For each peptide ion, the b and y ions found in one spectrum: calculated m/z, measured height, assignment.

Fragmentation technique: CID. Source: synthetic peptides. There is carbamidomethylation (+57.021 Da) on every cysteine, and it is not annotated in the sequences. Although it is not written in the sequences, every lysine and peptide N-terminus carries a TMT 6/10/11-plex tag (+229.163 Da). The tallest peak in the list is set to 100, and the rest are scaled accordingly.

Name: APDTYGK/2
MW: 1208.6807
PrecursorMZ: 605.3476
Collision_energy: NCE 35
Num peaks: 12
301.207 42 b1
376.276 8 y1
398.260 1 b2
433.297 16 y2
455.248 4 y6++
513.287 69 b3
614.335 3 b4
697.408 84 y4
777.398 5 b5
812.435 4 y5
834.419 3 b6
909.488 100 y6

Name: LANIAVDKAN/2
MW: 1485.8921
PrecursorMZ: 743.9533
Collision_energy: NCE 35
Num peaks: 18
343.254 14 b1
414.291 17 b2
528.334 95 b3
537.311 5 y8++
561.356 43 y3
572.830 10 y9++
641.418 64 b4
642.408 55 b8++
676.383 14 y4
677.927 100 b9++
712.456 71 b5
775.451 10 y5
811.524 17 b6
846.488 24 y6
926.551 60 b7
959.572 40 y7
1073.615 14 y8
1144.652 17 y9

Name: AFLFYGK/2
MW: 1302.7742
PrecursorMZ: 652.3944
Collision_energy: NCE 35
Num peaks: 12
301.207 35 b1
376.276 12 y1
433.297 45 y2
448.276 66 b2
561.360 70 b3
596.361 74 y3
708.428 57 b4
743.429 100 y4
856.513 57 y5
871.492 26 b5
928.513 8 b6
1003.581 58 y6